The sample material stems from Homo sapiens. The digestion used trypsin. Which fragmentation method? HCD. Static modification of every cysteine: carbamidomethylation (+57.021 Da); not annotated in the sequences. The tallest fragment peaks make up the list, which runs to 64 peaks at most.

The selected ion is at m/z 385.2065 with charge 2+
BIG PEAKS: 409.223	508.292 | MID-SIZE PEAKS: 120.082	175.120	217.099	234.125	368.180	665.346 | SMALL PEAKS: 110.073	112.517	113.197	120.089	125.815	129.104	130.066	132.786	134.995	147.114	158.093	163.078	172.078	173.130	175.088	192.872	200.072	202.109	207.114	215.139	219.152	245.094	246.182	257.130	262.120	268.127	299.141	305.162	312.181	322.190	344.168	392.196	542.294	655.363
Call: NFVSFR (high, 99%)
Mods: none
Monoisotopic mass: 768.3919 Da
Precursor mass error: +8.5 ppm
Bond coverage: 5 of 5
Protein: Hyaluronidase-2 (HYAL2, Q12891)
Position in protein: 266-271
Measured neutral mass: 768.398 Da
Residues whose order the peaks leave open: none
Matched peaks: 120.082 (immonium F); 158.093 (y1-NH3); 175.120 (y1); 234.125 (a2); 245.094 (b2-NH3); 262.120 (b2); 305.162 (y2-NH3); 322.190 (y2); 392.196 (y3-NH3); 409.223 (y3); 508.292 (y4); 655.363 (y5)